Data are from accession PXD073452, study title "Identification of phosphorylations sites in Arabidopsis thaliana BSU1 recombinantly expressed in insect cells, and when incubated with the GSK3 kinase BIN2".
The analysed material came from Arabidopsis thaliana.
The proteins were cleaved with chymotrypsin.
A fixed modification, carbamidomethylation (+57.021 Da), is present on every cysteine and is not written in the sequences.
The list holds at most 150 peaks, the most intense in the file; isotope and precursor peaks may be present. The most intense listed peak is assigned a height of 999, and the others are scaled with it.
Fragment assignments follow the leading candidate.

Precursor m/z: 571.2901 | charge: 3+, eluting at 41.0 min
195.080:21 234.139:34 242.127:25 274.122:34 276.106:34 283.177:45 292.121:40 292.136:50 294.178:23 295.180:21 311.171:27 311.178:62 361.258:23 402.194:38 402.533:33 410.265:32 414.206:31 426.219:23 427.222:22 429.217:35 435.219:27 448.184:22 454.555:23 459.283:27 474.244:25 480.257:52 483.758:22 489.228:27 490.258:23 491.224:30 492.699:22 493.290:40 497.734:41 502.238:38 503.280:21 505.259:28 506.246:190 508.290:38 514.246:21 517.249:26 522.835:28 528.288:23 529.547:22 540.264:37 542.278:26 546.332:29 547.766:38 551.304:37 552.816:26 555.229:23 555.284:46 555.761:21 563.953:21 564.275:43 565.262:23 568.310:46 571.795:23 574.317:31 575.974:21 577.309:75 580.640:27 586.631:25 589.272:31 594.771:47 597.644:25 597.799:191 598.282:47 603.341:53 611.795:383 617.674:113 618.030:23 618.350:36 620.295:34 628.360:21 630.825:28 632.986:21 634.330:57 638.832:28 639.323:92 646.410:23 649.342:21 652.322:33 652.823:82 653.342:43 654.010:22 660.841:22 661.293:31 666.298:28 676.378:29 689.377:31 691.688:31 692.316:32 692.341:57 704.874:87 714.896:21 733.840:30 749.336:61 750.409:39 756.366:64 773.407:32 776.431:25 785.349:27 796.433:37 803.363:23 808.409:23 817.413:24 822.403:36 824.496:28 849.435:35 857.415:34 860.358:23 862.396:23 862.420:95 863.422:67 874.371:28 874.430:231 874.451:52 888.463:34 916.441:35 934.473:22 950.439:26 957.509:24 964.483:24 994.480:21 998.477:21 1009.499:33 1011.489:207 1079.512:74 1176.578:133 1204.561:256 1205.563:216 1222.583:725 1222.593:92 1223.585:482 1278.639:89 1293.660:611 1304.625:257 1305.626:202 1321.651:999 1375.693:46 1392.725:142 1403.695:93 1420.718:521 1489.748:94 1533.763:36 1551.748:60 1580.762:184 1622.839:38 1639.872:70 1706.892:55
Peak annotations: 292.136: y2+, 628.360: b5+, 874.430: b7+, 1011.489: b8+, 506.246: b8++, 1222.583: b10+, 611.795: b10++, 1321.651: b11+, 1420.718: b12+, 1580.762: b13+, 274.122: y2-H2O+, 497.734: b8-NH3++, 1204.561: b10-H2O+, 1304.625: b11-NH3+, 652.322: b11-H2O++, 652.823: b11-NH3++, 1403.695: b12-NH3+, 1293.660: a11+, 1392.725: a12+, 311.171: PNV internal, 1205.563: b10-H2O+ 13C, 1223.585: b10+ 13C, 1305.626: b11-NH3+ 13C
Candidate peptides:
1) QLMRVMDHPNVVCL, high
Modifications: only the fixed ones
Elemental formula: C72H122N22O20S3
Mass error: +6.8 ppm
Matched intensity: 55%
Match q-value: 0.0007
Residues the ladder does not order: Q1-V5, M6-D7, P9-N10